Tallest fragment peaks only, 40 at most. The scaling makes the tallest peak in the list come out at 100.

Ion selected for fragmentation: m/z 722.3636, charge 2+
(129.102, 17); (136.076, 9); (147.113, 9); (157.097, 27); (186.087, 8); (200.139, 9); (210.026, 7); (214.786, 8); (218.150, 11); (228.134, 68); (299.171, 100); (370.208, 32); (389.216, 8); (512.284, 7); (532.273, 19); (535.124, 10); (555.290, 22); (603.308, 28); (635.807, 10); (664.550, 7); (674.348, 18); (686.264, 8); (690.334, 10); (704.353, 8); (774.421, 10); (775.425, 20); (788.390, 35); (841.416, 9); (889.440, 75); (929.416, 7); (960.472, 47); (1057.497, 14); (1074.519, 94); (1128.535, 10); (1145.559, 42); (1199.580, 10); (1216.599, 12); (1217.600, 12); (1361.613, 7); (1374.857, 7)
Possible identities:
1) [+43.0058]-LAAANATNAANEAAK, fairly high
Modified residues: carbamylation on the N-terminus
Formula: C58H98N20O23
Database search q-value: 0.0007
Organism: Dehalococcoides mccartyi
What each peak is:
(129.102, 17) [a1]; (136.076, 9) [unassigned]; (147.113, 9) [y1]; (157.097, 27) [b1]; (186.087, 8) [int. AN]; (200.139, 9) [a2]; (210.026, 7) [unassigned]; (214.786, 8) [unassigned]; (218.150, 11) [y2]; (228.134, 68) [b2]; (299.171, 100) [b3]; (370.208, 32) [b4]; (389.216, 8) [unassigned]; (512.284, 7) [unassigned]; (532.273, 19) [y5]; (535.124, 10) [unassigned]; (555.290, 22) [b6]; (603.308, 28) [y6]; (635.807, 10) [y14-NH3^2]; (664.550, 7) [unassigned]; (674.348, 18) [y7]; (686.264, 8) [unassigned]; (690.334, 10) [unassigned]; (704.353, 8) [unassigned]; (774.421, 10) [unassigned]; (775.425, 20) [unassigned]; (788.390, 35) [y8]; (841.416, 9) [b9]; (889.440, 75) [y9]; (929.416, 7) [unassigned]; (960.472, 47) [y10]; (1057.497, 14) [y11-NH3]; (1074.519, 94) [y11]; (1128.535, 10) [y12-NH3]; (1145.559, 42) [y12]; (1199.580, 10) [unassigned]; (1216.599, 12) [y13]; (1217.600, 12) [y13 iso1]; (1361.613, 7) [unassigned]; (1374.857, 7) [unassigned]

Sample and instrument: The specimen is from Dehalococcoides mccartyi CBDB1. Conditions of this sample: strain: CBDB1; material: cells; medium: carbonate-buffered synthetic medium with acetate, hydrogen and 1,2,3-trichlorobenzene. Digestion of the proteins employed trypsin.